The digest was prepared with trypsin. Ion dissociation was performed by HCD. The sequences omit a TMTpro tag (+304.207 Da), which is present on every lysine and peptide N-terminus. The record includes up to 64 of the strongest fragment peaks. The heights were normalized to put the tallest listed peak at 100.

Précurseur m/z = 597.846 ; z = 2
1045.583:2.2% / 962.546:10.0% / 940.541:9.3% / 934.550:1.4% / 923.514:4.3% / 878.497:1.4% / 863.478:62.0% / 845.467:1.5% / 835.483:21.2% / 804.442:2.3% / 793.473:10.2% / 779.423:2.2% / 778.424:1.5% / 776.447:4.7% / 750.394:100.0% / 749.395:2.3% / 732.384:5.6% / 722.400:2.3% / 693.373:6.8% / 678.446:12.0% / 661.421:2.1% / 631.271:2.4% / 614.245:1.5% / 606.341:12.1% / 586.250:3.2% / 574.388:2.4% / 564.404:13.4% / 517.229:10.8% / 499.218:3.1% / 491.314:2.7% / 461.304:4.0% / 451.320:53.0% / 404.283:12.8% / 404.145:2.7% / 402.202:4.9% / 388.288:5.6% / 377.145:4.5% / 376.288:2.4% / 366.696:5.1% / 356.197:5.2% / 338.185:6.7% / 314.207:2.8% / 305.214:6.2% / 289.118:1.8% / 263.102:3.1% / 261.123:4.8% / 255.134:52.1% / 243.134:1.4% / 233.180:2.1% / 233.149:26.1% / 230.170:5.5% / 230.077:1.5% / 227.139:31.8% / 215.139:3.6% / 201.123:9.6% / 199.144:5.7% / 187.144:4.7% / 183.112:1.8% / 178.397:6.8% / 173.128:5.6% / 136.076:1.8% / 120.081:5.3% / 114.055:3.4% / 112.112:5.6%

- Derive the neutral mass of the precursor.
  1193.677 Da, calculated as (m/z − 1.00728) × 2.

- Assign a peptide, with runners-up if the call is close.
  VSDSGIVTL
Estimated probability: 0.99

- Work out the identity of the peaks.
  internal VT-CO = 173.128, internal VT-H2O = 183.112, internal VT = 201.123, y2-H2O = 215.139, y2 = 233.149, tag ion = 305.214, y3-H2O = 314.207, a1 = 376.288, b1 = 404.283, b2 = 491.314, b3 = 606.341, b4 = 693.373, a5 = 722.400, b5-H2O = 732.384, b5 = 750.394, a6 = 835.483, b6-H2O = 845.467, b6 = 863.478, a7 = 934.550, b7 = 962.546, b8-H2O = 1045.583

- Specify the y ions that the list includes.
  y2.

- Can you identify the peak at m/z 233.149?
  The ion observed at m/z 233.149 is y2. It represents the last 2 residues (TL), charge 1+.